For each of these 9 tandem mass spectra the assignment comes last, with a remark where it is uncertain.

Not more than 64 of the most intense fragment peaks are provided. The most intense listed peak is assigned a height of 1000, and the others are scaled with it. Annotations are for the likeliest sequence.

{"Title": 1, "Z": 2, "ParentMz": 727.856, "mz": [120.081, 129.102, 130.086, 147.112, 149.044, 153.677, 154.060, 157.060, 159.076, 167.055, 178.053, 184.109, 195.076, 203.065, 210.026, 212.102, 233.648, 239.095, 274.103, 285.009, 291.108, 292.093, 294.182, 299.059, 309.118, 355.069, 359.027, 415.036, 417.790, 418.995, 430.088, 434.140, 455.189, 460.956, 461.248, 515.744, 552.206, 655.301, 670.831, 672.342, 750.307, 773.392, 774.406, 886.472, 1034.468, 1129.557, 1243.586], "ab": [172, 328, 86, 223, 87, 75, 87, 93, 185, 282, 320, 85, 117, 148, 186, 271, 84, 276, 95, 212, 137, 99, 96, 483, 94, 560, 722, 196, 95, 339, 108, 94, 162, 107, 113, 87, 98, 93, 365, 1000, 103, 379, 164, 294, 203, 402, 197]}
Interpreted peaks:
129.102	y1-18
130.086	y1-17
147.112	y1
184.109	a2
195.076	b2-17
212.102	b2
309.118	b3-17
455.189	internal PNGE[+57.0215]
461.248	y3
552.206	b5-17
670.831	y11^2
672.342	y5
773.392	y6
886.472	y7
1129.557	y9
1243.586	y10
Suggested sequence: NPNGE[+57.0215]LTPNWQK 0.75

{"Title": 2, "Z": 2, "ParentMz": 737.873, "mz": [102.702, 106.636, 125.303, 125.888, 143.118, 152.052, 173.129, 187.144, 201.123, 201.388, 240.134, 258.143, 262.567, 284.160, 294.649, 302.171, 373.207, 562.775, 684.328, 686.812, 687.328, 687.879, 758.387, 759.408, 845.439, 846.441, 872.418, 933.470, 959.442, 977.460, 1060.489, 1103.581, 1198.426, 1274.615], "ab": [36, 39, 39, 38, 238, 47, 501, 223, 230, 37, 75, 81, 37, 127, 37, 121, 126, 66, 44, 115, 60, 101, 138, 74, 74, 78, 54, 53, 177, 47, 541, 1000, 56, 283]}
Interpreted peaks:
173.129	a2
201.123	b2
258.143	y2-18
284.160	b3-18
302.171	b3
373.207	y3
687.328	y6
872.418	y8
959.442	y9
1060.489	y10
1274.615	y12
Suggested sequence: TVTITSNAEGQPT[+27.9949]K 0.90

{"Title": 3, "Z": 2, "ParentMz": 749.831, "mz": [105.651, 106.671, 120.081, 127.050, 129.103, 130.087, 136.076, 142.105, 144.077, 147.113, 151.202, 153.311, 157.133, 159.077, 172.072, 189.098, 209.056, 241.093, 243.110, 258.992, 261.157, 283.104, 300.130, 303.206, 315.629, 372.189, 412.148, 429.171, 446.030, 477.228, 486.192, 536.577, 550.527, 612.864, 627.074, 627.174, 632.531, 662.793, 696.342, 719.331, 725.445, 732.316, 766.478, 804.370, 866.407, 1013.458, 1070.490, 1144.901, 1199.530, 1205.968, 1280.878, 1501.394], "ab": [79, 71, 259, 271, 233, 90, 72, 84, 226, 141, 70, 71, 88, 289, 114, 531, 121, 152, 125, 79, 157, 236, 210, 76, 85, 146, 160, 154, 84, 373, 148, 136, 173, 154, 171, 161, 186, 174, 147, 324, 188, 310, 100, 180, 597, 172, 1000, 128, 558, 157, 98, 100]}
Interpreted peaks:
120.081	imm F
129.103	y1-18
130.087	y1-17
144.077	a1
147.113	y1
172.072	b1
243.110	internal NQ
261.157	y2
283.104	b2-17
300.130	b2
372.189	y3-18
412.148	b3-17
429.171	b3
477.228	y4
486.192	b4
719.331	y6
866.407	y7
1013.458	y8
1070.490	y9
1199.530	y10
Suggested sequence: [+57.0215]-NQEGFFNQSENK 0.85

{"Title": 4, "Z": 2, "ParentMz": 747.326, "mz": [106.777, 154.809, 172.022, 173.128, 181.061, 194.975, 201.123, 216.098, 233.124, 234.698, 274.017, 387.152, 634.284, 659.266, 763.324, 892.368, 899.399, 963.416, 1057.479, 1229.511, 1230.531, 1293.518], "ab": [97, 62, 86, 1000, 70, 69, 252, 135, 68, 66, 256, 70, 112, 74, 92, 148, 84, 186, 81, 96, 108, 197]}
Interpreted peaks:
173.128	a2
201.123	b2
387.152	internal AEEG
634.284	y6
763.324	y7
892.368	y8
963.416	y9
1057.479	y11-64
1293.518	y13
Suggested sequence: TVGDGTAEEGAM[+15.9949]S[+27.9949]PK 0.35

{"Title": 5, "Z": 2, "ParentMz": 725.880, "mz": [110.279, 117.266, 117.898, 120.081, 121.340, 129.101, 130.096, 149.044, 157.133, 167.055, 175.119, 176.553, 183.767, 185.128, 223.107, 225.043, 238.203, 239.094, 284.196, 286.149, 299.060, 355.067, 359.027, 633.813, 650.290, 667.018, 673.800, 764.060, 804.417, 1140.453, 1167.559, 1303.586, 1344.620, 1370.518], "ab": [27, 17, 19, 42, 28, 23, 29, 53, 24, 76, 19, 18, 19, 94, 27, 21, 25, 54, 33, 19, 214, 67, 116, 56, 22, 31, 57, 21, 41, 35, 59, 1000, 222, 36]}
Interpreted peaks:
120.081	imm F
129.101	y1-18
157.133	a2
185.128	b2
284.196	b3
633.813	y11^2
804.417	y7
1167.559	y10
Suggested sequence: IAVFSENAD[+57.0215]TAKK 0.30; or IAVFSENADTAK[+57.0215]K 0.05

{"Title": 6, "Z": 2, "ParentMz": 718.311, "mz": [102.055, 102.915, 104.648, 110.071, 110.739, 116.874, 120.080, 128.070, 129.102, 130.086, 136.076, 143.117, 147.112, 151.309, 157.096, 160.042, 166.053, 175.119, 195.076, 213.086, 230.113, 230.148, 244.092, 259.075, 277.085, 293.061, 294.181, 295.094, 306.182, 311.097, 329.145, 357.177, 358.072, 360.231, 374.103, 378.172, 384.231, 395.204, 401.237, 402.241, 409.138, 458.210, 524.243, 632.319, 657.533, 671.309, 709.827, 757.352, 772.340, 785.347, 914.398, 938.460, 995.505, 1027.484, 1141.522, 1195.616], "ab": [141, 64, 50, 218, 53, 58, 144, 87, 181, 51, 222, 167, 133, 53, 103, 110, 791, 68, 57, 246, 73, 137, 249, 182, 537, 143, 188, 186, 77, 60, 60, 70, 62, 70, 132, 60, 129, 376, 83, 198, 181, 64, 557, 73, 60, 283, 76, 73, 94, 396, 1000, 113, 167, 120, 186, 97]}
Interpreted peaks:
102.055	imm E
110.071	imm H
120.080	imm F
166.053	y1
230.148	a2
244.092	internal NE
277.085	y2-18
295.094	y2
357.177	internal NEL
395.204	b3
409.138	y3
524.243	b4
671.309	b5
785.347	b6
914.398	b7
1027.484	b8
1141.522	b9
Suggested sequence: [+57.0215]-SLHEFNELNEM[+15.9949] 0.65; or SLH[+57.0215]EFNELNEM[+15.9949] 0.10

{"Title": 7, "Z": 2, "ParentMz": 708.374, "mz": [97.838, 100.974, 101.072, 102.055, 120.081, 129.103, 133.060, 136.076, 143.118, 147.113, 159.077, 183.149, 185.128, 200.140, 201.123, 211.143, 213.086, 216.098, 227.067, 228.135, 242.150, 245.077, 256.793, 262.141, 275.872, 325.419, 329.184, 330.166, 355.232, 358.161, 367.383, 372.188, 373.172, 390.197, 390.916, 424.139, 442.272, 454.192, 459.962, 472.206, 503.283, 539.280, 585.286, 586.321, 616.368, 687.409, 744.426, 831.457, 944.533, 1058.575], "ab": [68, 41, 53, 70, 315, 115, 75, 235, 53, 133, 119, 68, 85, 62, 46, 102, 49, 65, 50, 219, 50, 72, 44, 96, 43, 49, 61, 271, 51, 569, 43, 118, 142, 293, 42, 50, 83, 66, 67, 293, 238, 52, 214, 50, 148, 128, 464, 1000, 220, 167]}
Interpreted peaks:
101.072	imm Q
102.055	a1
129.103	y1-18
147.113	y1
185.128	internal AL
200.140	internal LN-28
201.123	internal LS
216.098	internal SGA
227.067	b2-18
228.135	internal LN
242.150	internal IQ
245.077	b2
262.141	y2
329.184	internal LSGA
330.166	a3
355.232	internal LIQ
358.161	b3
372.188	y3-18
373.172	y3-17
390.197	y3
454.192	b4-18
472.206	b4
503.283	y4
585.286	b5
616.368	y5
687.409	y6
744.426	y7
831.457	y8
944.533	y9
1058.575	y10
Suggested sequence: [+27.9949]-TDLNLSGALIQDK 0.85

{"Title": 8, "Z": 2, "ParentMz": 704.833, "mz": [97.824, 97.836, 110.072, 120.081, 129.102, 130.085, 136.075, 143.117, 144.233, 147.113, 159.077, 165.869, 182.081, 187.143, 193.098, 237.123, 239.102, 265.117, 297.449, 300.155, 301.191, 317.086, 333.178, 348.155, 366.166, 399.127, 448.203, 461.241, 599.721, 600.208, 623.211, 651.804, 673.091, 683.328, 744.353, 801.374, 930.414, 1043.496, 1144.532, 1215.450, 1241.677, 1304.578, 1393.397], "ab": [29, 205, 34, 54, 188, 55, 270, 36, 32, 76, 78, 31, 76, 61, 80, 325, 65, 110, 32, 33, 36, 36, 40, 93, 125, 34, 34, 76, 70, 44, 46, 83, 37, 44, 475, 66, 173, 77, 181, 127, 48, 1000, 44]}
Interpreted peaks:
129.102	y1-18
130.085	y1-17
136.075	imm Y
147.113	y1
237.123	a2
265.117	b2
300.155	internal IE[+57.0215]
333.178	y3
348.155	b3-18
366.166	b3
448.203	y4
461.241	b4-18
744.353	y7
930.414	y8
1043.496	y9
1144.532	y10
Suggested sequence: TYTIE[+57.0215]PAQDGEK 0.75

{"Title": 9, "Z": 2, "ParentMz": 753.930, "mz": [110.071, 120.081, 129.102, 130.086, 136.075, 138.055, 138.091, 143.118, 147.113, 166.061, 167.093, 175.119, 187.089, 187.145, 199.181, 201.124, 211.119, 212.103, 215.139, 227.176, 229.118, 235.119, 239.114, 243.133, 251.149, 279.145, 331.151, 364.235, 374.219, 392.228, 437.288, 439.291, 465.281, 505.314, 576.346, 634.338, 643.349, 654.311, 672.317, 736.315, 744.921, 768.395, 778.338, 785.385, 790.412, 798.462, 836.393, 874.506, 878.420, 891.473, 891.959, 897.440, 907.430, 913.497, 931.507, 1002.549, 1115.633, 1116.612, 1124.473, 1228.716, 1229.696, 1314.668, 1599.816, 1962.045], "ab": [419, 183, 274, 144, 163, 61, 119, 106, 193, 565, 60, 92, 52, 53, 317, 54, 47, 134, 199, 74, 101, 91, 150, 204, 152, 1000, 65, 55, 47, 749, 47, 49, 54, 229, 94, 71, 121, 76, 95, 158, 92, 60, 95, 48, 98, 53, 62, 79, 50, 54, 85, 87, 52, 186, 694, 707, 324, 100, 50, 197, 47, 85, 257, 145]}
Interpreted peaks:
110.071	imm H
129.102	y1-18
130.086	y1-17
147.113	y1
166.061	b1
199.181	internal IL-28
201.124	internal TV
227.176	internal IL
251.149	a2
279.145	b2
364.235	a3
374.219	b3-18
392.228	b3
505.314	b4
576.346	b5
634.338	y6
744.921	precursor-18^2
913.497	y9-18
931.507	y9
1002.549	y10
1115.633	y11
1228.716	y12
Suggested sequence: [+27.9949]-HILIAPTVSESALK 0.90

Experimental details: The material is from Flavobacterium johnsoniae. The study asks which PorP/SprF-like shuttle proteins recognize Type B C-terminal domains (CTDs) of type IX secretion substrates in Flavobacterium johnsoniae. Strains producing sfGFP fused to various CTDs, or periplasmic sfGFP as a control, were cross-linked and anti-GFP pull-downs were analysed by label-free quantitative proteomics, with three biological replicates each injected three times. The digestion used trypsin. MS used: Q Exactive Plus. Charge deconvolution was applied to those fragments whose charge was readable.